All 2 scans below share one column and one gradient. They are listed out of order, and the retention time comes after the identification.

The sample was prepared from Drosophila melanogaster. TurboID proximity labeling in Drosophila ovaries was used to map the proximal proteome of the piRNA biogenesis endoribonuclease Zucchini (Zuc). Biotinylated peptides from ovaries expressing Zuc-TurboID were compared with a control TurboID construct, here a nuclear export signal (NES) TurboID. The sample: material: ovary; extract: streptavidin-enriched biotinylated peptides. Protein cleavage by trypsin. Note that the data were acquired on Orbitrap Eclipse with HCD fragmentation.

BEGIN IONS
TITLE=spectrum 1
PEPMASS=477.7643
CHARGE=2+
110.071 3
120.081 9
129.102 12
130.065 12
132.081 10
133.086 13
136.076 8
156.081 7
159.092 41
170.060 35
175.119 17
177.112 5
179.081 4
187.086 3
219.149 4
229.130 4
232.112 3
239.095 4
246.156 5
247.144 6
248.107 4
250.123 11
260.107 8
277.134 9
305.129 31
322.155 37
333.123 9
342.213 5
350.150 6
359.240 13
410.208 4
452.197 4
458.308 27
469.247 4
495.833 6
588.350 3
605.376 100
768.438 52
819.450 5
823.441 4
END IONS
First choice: WYFVLAR (confident)
Identified fragments: 605.376 is y5; 768.438 is y6; 159.092 is imm W; 322.155 is a2; 458.308 is y4; 175.119 is y1; 359.240 is y3; 120.081 is imm F; 136.076 is imm Y; 350.150 is b2; 247.144 is internal FV; 342.213 is y3-17; 246.156 is y2; 229.130 is y2-17; 469.247 is p-17^2; 219.149 is internal FV-28; 410.208 is internal YFV; 588.350 is y5-17
RT: 50.7 min

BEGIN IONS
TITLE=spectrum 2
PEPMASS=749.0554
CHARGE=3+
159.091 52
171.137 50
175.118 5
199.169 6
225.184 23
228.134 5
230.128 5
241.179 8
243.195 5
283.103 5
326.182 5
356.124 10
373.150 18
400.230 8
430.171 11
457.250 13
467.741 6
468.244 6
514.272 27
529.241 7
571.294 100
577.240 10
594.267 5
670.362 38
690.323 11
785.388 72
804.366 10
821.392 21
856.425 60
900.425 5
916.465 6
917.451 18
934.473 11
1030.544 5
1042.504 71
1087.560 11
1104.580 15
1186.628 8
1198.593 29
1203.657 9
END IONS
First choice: QGNFFINLLGVWADVGGGGPAR (confident)
Identified fragments: 571.294 is y7; 785.388 is y9; 1042.504 is y11; 856.425 is y10; 159.091 is imm W; 670.362 is y8; 1198.593 is y13; 514.272 is y6; 821.392 is b7; 917.451 is b8-17; 373.150 is internal WAD; 1104.580 is b10; 457.250 is y5; 1087.560 is b10-17; 430.171 is b4-17; 690.323 is b6-17; 934.473 is b8; 577.240 is b5-17; 804.366 is b7-17; 1203.657 is b11; 1186.628 is b11-17; 400.230 is y4; 916.465 is b8-18; 228.134 is internal IN; 175.118 is y1; 283.103 is b3-17; 326.182 is y3-17; 594.267 is b5; 1030.544 is y20^2
RT: 97.0 min